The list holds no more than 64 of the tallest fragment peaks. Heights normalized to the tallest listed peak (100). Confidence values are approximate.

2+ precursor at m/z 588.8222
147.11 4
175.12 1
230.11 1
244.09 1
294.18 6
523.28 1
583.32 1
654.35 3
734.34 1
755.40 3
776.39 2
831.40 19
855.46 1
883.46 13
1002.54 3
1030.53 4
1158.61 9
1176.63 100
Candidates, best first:
  RPETVATQFK [0.99]
PTMs: none | Formula: C52H85N15O16 | Calculated monoisotopic mass: 1175.6299 Da | Stretches of unproven order: R1-V5
Fragment annotation: y1 at 147.11 | y2 at 294.18 | y4 at 523.28 | b5 at 583.32 | b6 at 654.35 | b7 at 755.40 | a8 at 855.46 | b8 at 883.46 | b9 at 1030.53 | prec at 1176.63

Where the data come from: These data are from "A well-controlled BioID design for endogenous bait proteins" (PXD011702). Taxon: Homo sapiens. Sample conditions: strain: HCT116; material: cells; treatment: doxorubicin and biotin; dose: doxorubicin 1 µM; biotin 50 µM; time: 24 h; medium: McCoy's 5A with dialyzed FBS; extract: streptavidin enrichment of biotinylated proteins. Peptides were produced with trypsin as the protease. Which instrument? Q Exactive. Multiply charged fragments may be listed at their singly charged m/z, since the data were charge-deconvoluted.